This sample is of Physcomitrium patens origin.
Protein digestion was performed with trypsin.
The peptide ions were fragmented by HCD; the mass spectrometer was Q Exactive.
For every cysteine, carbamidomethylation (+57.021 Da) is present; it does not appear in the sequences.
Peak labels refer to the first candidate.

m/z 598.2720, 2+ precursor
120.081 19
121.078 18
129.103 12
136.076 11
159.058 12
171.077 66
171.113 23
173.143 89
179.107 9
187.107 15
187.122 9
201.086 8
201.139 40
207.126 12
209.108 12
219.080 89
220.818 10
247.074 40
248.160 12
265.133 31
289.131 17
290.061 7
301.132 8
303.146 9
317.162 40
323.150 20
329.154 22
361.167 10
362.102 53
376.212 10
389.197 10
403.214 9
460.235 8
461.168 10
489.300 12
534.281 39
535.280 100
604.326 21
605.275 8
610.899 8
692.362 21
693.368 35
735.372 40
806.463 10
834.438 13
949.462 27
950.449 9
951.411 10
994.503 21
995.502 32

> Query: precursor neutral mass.
Result 1194.529 Da; calc: (m/z − 1.00728) × 2.

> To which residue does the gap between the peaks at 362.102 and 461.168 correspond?
The gap equals 99.066 and corresponds to valine (V), which has a residue mass of 99.068.

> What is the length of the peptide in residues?
Number of residues: 10.

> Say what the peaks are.
219.080 [a2]; 362.102 [b3]; 247.074 [b2]; 735.372 [y6]; 949.462 [y8]; 604.326 [y5]; 834.438 [y7]; 248.160 [y2]; 129.103 [y1-H2O]; 489.300 [y4]; 376.212 [y3]; 461.168 [b4]

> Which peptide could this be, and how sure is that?
DMDVMDLQTK - 0.99